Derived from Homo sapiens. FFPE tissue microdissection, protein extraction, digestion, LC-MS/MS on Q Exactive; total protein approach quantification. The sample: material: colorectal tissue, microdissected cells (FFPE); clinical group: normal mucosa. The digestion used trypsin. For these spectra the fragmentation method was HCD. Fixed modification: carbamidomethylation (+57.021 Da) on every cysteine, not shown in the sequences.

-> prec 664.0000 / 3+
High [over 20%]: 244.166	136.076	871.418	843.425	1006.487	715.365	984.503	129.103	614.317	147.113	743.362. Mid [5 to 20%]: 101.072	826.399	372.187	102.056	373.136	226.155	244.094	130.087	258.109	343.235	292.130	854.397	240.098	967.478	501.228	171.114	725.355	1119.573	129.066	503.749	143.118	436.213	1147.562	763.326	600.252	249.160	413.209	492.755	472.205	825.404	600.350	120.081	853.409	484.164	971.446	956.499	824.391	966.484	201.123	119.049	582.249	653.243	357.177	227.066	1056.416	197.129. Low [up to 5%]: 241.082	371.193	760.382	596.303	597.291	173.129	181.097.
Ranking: {"KNEELEQLYQDQEVPK": 0.99}
PTMs: none
Bond coverage: 11 of 15
Protein match: Pyridoxine-5'-phosphate oxidase (PNPO, Q9NVS9)
Protein's organism: Homo sapiens
Residues the ladder does not order: K1-E3, D11-E13
Matched peaks:
m/z 147.11: y1
m/z 244.17: y2
m/z 343.24: y3
m/z 715.37: y6
m/z 843.43: y7
m/z 1006.49: y8
m/z 503.75: y8 2+
m/z 1119.57: y9
m/z 372.19: b3
m/z 501.23: b4
m/z 614.32: b5
m/z 743.36: b6
m/z 871.42: b7
m/z 436.21: b7 2+
m/z 984.50: b8
m/z 492.76: b8 2+
m/z 1147.56: b9
m/z 129.10: y1-H2O
m/z 130.09: y1-NH3
m/z 226.16: y2-H2O
m/z 826.40: y7-NH3
m/z 413.21: y7-H2O 2+
m/z 596.30: b5-H2O
m/z 597.29: b5-NH3
m/z 725.36: b6-H2O
m/z 853.41: b7-H2O
m/z 854.40: b7-NH3
m/z 966.48: b8-H2O
m/z 967.48: b8-NH3
m/z 197.13: internal VP
m/z 240.10: internal EQ-H2O
m/z 244.09: internal NE
m/z 258.11: internal EQ
m/z 292.13: internal YQ
m/z 357.18: internal QEV
m/z 371.19: internal LEQ
m/z 373.14: internal NEE
m/z 472.21: internal DQEV
m/z 101.07: imm. Q
m/z 102.06: imm. E
m/z 136.08: imm. Y